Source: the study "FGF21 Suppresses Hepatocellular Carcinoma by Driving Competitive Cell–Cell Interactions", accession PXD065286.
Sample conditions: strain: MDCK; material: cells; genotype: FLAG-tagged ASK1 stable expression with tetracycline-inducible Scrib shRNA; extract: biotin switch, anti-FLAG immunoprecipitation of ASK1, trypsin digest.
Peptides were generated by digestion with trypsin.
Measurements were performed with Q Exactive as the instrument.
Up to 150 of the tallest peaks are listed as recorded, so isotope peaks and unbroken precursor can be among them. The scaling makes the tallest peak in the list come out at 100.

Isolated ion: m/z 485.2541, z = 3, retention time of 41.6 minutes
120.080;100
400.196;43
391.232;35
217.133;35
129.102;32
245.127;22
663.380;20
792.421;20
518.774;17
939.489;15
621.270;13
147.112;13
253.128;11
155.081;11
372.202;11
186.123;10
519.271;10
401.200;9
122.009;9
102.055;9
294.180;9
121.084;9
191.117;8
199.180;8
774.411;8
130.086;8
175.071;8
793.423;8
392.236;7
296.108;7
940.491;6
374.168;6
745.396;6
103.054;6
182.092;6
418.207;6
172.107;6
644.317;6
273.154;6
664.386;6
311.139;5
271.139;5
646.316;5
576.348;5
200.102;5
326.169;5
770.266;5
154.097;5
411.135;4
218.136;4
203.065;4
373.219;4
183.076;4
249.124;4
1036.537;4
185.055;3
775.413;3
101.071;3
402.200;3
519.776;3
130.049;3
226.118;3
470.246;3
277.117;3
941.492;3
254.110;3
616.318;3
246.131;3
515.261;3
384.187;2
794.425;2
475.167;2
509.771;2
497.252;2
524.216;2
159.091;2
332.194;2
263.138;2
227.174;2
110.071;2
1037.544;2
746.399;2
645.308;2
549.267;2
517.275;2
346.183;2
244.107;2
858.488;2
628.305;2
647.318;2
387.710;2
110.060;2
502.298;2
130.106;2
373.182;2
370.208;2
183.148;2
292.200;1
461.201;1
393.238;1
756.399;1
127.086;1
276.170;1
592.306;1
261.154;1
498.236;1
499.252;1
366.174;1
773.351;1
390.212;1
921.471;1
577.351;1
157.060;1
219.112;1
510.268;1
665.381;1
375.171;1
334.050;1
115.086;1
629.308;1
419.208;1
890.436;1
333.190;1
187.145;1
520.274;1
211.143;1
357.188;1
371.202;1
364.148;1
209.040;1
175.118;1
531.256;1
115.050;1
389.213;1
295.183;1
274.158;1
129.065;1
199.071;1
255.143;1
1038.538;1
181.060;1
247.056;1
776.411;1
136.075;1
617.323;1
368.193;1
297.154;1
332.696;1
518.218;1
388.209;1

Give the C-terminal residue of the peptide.
The residue is lysine (K).

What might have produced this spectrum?
QAAFPFESGKPFK, 99%

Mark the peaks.
a(1) (101.071); imm(E) (102.055); imm(F) (120.080); imm(F) M+1 (121.084); y(1)-18 (129.102); y(1)-17 (130.086); y(1)-18 M+1 (130.106); y(1) (147.112); a(2) (172.107); b(2)-18 (182.092); b(2)-17 (183.076); internal-GK (186.123); internal-AF-28 (191.117); b(2) (200.102); internal-FP-28 (217.133); internal-FP-28 M+1 (218.136); internal-AF (219.112); internal-FP (245.127); internal-FP M+1 (246.131); internal-FE-28 (249.124); b(3)-18 (253.128); b(3)-17 (254.110); internal-SGK-18 (255.143); b(3) (271.139); internal-SGK (273.154); internal-SGK M+1 (274.158); y(2)-18 (276.170); internal-FE (277.117); y(2) (294.180); y(2) M+1 (295.183); y(6)^2 (332.194); y(6)^2 M+1 (332.696); internal-FES (364.148); internal-SGKP (370.208); y(3)-18 (373.219); internal-PFE (374.168); internal-PFE M+1 (375.171); y(7)-18^2 (387.710); y(7)-18^2 M+1 (388.209); a(4) (390.212); y(3) (391.232); y(3) M+1 (392.236); y(3) M+2 (393.238); b(4)-18 (400.196); b(4)-18 M+1 (401.200); internal-ESGK (402.200); b(4) (418.207); b(4) M+1 (419.208); internal-PFES (461.201); y(8)^2 (470.246); b(5)-18 (497.252); b(5)-17 (498.236); y(4)-17 (502.298); y(9)-18^2 (509.771); y(9)-18^2 M+1 (510.268); b(5) (515.261); internal-PFESG (518.218); y(9)^2 (518.774); y(9)^2 M+1 (519.271); y(9)^2 M+2 (519.776); y(9)^2 M+3 (520.274); y(5) (576.348); y(5) M+1 (577.351); y(10)^2 (592.306); b(6)-18 (644.317); internal-PFESGK (646.316); internal-PFESGK M+1 (647.318); y(6) (663.380); y(6) M+1 (664.386); b(7)-18 (773.351); y(7)-18 (774.411); y(7)-18 M+1 (775.413); y(7)-18 M+2 (776.411); y(7) (792.421); y(7) M+1 (793.423); y(7) M+2 (794.425); y(8)-18 (921.471); y(8) (939.489); y(8) M+1 (940.491); y(8) M+2 (941.492); y(9) (1036.537); y(9) M+1 (1037.544); y(9) M+2 (1038.538)

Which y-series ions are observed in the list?
y1, y2, y3, y5, y6, y7, y8, y9 and y10.